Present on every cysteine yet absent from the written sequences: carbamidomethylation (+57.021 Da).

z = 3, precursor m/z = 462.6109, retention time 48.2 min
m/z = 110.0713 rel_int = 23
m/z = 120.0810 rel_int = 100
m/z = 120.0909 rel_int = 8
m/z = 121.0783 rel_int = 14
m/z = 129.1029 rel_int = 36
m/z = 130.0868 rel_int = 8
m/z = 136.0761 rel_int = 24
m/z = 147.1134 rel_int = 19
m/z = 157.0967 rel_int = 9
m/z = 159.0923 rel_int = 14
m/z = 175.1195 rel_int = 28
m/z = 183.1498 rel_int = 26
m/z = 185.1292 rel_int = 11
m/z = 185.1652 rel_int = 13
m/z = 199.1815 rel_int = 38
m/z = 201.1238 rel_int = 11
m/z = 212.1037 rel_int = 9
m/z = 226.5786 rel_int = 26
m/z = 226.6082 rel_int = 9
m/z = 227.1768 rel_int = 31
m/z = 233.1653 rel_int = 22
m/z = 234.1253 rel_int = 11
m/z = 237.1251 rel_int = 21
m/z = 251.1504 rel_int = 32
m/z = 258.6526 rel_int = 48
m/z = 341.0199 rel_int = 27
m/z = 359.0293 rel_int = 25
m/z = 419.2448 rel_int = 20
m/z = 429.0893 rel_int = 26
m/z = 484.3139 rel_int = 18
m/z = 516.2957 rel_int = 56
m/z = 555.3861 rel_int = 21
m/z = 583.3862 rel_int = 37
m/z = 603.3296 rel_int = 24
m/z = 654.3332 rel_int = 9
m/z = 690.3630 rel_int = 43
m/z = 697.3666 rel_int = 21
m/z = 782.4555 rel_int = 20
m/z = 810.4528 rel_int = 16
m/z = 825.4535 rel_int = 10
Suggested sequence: KIELVISSPLMR, 0.99
Formula: C62H112N16O17S; Calculated monoisotopic mass: 1384.8112 Da; Error: -0.2 ppm; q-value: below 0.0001
Assignments: 175.12 [y1], 258.65 [y4++], 419.24 [y3], 484.31 [b4], 516.30 [y4], 555.39 [a5], 583.39 [b5], 603.33 [y5], 690.36 [y6]

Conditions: Sample species: Arabidopsis thaliana. The study asks how state transitions affect thylakoid protein turnover in Arabidopsis. In vivo 15N labelling was used to measure turnover rates in wild type Col-0 and in stn7-1 and tap38-1 knockout mutants, which are locked in State I and State II respectively. Only two wild-type runs, at labelling time points T0 and T1, are present here. Sample details: strain: Col-0; genotype: wild type; treatment: 15N metabolic labelling. The proteins were cleaved with trypsin. Which instrument and fragmentation? Orbitrap Exploris 240 and HCD.